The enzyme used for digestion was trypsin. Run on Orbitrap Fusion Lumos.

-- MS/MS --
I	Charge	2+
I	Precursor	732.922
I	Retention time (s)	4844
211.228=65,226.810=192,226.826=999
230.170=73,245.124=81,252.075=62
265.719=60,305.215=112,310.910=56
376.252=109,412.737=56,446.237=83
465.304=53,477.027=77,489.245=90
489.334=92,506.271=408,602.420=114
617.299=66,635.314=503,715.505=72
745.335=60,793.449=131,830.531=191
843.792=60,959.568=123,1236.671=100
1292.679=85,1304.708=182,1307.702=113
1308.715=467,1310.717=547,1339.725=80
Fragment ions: y(2)-NH3 245.124, cleaved tag 305.215, b(1) 376.252, y(4)-NH3 489.245, b(2) 489.334, y(4) 506.271, b(3) 602.420, y(5)-H2O 617.299, y(5) 635.314, b(4) 715.505, b(5) 830.531, b(6) 959.568
Suggested sequence: [TMTpro]-ALLLDEPFSR
Confidence in the match: 0.99
Chemical formula: C61[13C]7H110N14[15N]2O19; Calculated monoisotopic mass: 1463.8309 Da; Explained intensity: 35%; Bond coverage: 6 of 9; Precursor neutral mass: 1463.829 Da; Order not fixed by the main ion series: P7-R10